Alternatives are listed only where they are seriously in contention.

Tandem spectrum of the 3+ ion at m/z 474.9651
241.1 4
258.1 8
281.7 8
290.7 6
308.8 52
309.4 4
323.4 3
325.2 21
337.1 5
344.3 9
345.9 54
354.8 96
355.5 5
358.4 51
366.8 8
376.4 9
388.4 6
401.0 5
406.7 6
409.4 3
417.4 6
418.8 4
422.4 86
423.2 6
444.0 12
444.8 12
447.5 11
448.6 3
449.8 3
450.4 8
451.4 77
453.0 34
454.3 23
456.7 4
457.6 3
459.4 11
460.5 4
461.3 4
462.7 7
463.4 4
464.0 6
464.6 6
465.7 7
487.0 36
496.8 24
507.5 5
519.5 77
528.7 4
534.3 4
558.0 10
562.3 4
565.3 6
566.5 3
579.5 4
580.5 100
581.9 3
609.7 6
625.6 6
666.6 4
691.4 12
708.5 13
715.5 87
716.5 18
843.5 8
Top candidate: (tmtpro)-TLPVQEK(tmtpro)
How sure: 95%
Calculated mass: 1421.8739 Da
Cleavages seen: 4 of 6
From protein: NADH dehydrogenase (Ubiquinone) flavoprotein 3 (Ndufv3, Q91WP8)
Position in protein: 379-385
Protein's organism: Mus musculus
Neutral mass: 1421.873 Da
Order taken from the database: T1-L2, P3-V4
Annotated peaks: 354.8 -> y3²⁺ | 358.4 -> b4²⁺ | 422.4 -> b5²⁺ | 444.0 -> y5-H2O²⁺ | 451.4 -> y1 | 453.0 -> y5²⁺ | 487.0 -> b6²⁺ | 519.5 -> b2 | 580.5 -> y2 | 691.4 -> y3-NH3 | 708.5 -> y3 | 715.5 -> b4 | 716.5 -> b4 isotope | 843.5 -> b5

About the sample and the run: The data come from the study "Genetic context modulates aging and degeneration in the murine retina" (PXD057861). Taxonomy: Mus musculus. The sample: material: retina; mixed conditions: nine mouse strains at 4, 12 and 18 months, both sexes, plus pooled carrier channel. The protein sample was treated with trypsin for digestion. Fragmentation: CID; instrument: Orbitrap Eclipse. Fragments were measured at unit resolution, so match them within 0.5 m/z.